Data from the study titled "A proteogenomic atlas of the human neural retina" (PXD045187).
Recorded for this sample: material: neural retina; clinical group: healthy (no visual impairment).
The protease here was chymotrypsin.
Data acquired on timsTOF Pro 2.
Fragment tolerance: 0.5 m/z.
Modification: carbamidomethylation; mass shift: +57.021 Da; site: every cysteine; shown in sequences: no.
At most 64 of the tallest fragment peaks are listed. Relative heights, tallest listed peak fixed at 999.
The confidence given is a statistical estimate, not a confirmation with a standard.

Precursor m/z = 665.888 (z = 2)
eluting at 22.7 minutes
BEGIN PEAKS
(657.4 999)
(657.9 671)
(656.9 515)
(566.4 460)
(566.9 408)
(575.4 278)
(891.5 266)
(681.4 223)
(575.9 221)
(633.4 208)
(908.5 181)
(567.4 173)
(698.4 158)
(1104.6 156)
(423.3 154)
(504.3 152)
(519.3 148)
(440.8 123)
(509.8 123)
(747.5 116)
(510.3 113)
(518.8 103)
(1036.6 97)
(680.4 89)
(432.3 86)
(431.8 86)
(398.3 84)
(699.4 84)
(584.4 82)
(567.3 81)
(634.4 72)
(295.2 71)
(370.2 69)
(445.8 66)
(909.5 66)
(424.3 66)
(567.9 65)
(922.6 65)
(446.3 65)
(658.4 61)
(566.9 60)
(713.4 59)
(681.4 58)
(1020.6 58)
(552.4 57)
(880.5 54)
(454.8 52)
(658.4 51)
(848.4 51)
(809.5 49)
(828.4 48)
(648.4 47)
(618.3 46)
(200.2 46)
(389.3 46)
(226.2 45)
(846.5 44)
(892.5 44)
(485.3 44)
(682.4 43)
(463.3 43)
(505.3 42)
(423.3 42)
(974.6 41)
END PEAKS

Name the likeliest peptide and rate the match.
QVEKVNPIKLY
Confidence: confident, 99%

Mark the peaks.
200.2  a2+
295.2  y2+
398.3  b7++
423.3  y3+
485.3  b4+
518.8  b9++
519.3  y4-NH3+
552.4  y9++
566.4  b5-H2O+
575.4  b10++
584.4  b5+
633.4  y5+
634.4  y5+ iso1
656.9  parent-H2O++
680.4  b6-H2O+
681.4  b6-NH3+
698.4  b6+
699.4  b6+ iso1
747.5  y6+
846.5  y7+
880.5  a8+
891.5  b8-NH3+
892.5  b8-NH3+ iso1
908.5  b8+
909.5  b8+ iso1
974.6  y8+
1036.6  b9+

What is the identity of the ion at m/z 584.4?
The signal at m/z 584.4 is annotated b5+: the first 5 residues (QVEKV), charge 1+.